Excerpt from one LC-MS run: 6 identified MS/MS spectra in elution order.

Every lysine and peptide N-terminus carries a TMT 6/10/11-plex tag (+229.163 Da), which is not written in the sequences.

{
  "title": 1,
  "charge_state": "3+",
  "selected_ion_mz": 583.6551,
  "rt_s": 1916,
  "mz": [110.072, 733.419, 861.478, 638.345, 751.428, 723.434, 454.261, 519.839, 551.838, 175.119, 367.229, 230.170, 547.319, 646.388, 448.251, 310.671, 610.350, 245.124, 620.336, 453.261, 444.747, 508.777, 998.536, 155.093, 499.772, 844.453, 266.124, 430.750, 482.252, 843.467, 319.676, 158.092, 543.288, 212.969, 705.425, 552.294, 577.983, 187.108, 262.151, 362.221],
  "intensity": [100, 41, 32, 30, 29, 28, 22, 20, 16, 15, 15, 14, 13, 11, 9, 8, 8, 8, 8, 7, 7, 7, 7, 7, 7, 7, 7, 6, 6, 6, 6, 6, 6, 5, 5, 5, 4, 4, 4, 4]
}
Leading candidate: HSPSIHQSVVSVSR
Certainty: very strong
PTMs: only the fixed ones
Stretches of unproven order: P3-S4, S11-V12
Fragment annotation: 175.12 [y1], 262.15 [y2], 448.25 [y4], 547.32 [y5], 646.39 [y6], 733.42 [y7], 861.48 [y8], 998.54 [y9], 499.77 [y9^2], 367.23 [b1], 454.26 [b2], 638.35 [b4], 319.68 [b4^2], 751.43 [b5], 444.75 [b6^2], 508.78 [b7^2], 552.29 [b8^2], 158.09 [y1-NH3], 245.12 [y2-NH3], 843.47 [y8-H2O], 844.45 [y8-NH3], 620.34 [b4-H2O], 310.67 [b4-H2O^2], 543.29 [b8-H2O^2], 610.35 [a4], 723.43 [a5], 577.98 [prec-NH3^3], 187.11 [SV internal], 266.12 [HQ internal], 110.07 [H immonium], 230.17 [cleaved tag]

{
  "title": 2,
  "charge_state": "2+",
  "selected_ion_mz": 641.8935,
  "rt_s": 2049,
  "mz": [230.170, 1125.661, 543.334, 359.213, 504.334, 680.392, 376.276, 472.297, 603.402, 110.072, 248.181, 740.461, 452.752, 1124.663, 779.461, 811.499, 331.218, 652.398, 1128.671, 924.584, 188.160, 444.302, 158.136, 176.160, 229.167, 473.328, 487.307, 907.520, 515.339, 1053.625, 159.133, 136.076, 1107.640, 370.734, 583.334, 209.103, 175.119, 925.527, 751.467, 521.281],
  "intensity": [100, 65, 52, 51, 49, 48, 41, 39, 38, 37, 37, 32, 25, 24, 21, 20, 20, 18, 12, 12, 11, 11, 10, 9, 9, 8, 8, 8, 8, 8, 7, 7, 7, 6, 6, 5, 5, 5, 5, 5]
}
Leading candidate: ELAHVQK
Certainty: very strong
PTMs: only the fixed ones
Stretches of unproven order: none
Fragment annotation: 376.28 [y1], 504.33 [y2], 603.40 [y3], 740.46 [y4], 370.73 [y4^2], 811.50 [y5], 924.58 [y6], 359.21 [b1], 472.30 [b2], 543.33 [b3], 680.39 [b4], 779.46 [b5], 907.52 [b6], 487.31 [y2-NH3], 331.22 [a1], 444.30 [a2], 515.34 [a3], 652.40 [a4], 751.47 [a5], 209.10 [AH internal], 110.07 [H immonium], 230.17 [cleaved tag]

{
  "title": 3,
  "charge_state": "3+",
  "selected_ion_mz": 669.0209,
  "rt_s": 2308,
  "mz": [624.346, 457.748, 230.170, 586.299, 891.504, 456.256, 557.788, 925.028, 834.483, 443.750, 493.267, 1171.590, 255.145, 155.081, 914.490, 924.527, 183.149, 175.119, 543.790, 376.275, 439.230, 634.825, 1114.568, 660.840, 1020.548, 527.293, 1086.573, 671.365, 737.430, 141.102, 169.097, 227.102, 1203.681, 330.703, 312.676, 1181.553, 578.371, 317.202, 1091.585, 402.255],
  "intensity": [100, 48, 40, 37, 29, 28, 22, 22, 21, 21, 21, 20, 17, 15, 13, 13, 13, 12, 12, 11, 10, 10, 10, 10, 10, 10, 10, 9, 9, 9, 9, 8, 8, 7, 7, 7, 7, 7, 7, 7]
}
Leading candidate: RGSGTPEAEGPLPAPSPR
Certainty: very strong
PTMs: only the fixed ones
Stretches of unproven order: R1-E7, P15-P17
Fragment annotation: 175.12 [y1], 456.26 [y4], 527.29 [y5], 624.35 [y6], 312.68 [y6^2], 737.43 [y7], 834.48 [y8], 891.50 [y9], 1020.55 [y10], 1091.59 [y11], 914.49 [b7], 457.75 [b7^2], 493.27 [b8^2], 1114.57 [b9], 557.79 [b9^2], 1171.59 [b10], 586.30 [b10^2], 634.83 [b11^2], 255.15 [y2-NH3], 439.23 [y4-NH3], 671.37 [b5-NH3], 1086.57 [a9], 141.10 [PA-CO internal], 155.08 [GP internal], 169.10 [PA internal], 227.10 [PE internal], 230.17 [cleaved tag]

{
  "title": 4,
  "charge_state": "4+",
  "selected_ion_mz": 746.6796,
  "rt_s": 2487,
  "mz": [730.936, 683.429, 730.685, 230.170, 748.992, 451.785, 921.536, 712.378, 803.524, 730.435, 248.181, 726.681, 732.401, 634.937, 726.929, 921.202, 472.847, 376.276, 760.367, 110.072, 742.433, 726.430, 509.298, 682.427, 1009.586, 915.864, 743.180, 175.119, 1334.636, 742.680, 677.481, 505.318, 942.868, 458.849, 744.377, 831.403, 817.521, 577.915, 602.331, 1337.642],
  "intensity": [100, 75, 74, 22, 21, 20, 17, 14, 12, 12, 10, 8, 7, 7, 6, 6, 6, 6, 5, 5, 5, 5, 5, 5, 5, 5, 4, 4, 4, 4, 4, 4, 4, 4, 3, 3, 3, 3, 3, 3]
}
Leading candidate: KKPLNIDHM[Oxidation]GEDQLREK
Certainty: very strong
PTMs: oxidation on M9
Stretches of unproven order: K1-K2, P3-L4, I6-D7, G10-E11, Q13-R15
Fragment annotation: 376.28 [y1], 505.32 [y2], 451.79 [y5^2], 509.30 [y6^2], 602.33 [y8^2], 744.38 [y10^2], 472.85 [b2^2], 577.92 [b4^2], 634.94 [b5^2], 748.99 [b7^2], 817.52 [b8^2], 712.38 [y10-CH4SO^2], 730.69 [prec-CH4SO^4], 742.43 [prec-NH3^4], 110.07 [H immonium], 230.17 [cleaved tag], 730.94 [prec-CH4SO^4 M+1], 742.68 [prec-NH3^4 M+1]

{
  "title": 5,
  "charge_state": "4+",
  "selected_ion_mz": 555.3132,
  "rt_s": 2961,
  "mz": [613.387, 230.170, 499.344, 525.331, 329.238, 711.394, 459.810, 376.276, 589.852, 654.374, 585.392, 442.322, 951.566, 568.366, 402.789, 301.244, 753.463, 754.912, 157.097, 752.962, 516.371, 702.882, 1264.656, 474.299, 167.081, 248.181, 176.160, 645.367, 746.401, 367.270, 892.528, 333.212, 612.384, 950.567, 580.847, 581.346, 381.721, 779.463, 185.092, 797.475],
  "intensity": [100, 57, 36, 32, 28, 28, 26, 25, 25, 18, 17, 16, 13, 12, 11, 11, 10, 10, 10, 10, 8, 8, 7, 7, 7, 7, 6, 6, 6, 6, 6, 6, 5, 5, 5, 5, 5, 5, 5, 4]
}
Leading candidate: VLGNPSNEEMNAKK
Certainty: very strong
PTMs: only the fixed ones
Stretches of unproven order: none
Fragment annotation: 376.28 [y1], 367.27 [y2^2], 402.79 [y3^2], 459.81 [y4^2], 525.33 [y5^2], 589.85 [y6^2], 654.37 [y7^2], 711.39 [y8^2], 754.91 [y9^2], 329.24 [b1], 442.32 [b2], 499.34 [b3], 613.39 [b4], 797.48 [b6], 580.85 [y6-H2O^2], 645.37 [y7-H2O^2], 702.88 [y8-NH3^2], 746.40 [y9-NH3^2], 779.46 [b6-H2O], 301.24 [a1], 585.39 [a4], 157.10 [PS-CO internal], 167.08 [PS-H2O internal], 185.09 [PS internal], 230.17 [cleaved tag], 581.35 [y6-H2O^2 M+1]

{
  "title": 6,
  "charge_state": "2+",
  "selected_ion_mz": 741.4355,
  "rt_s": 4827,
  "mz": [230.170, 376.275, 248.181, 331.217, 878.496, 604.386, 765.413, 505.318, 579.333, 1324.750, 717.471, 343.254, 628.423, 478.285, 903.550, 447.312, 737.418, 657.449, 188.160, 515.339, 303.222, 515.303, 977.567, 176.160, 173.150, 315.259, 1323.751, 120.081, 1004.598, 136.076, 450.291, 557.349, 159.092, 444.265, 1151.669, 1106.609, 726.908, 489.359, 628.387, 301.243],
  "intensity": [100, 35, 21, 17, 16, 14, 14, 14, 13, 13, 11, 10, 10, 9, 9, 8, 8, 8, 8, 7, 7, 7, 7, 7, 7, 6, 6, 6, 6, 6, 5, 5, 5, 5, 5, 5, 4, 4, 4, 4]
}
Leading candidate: TFTWLVEK
Certainty: very strong
PTMs: only the fixed ones
Stretches of unproven order: none
Fragment annotation: 376.28 [y1], 505.32 [y2], 604.39 [y3], 717.47 [y4], 903.55 [y5], 1004.60 [y6], 1151.67 [y7], 331.22 [b1], 478.29 [b2], 579.33 [b3], 765.41 [b4], 878.50 [b5], 977.57 [b6], 1106.61 [b7], 303.22 [a1], 450.29 [a2], 737.42 [a4], 120.08 [F immonium], 159.09 [W immonium], 230.17 [cleaved tag]

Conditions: The sample material stems from Equus caballus. The sample: strain: Warmblood; material: gluteus medius muscle; mixed groups: myofibrillar myopathy and control horses in one TMT10 set; extract: RIPA buffer protein extract, tryptic peptides. The digest was prepared with trypsin. Instrument | Q Exactive HF.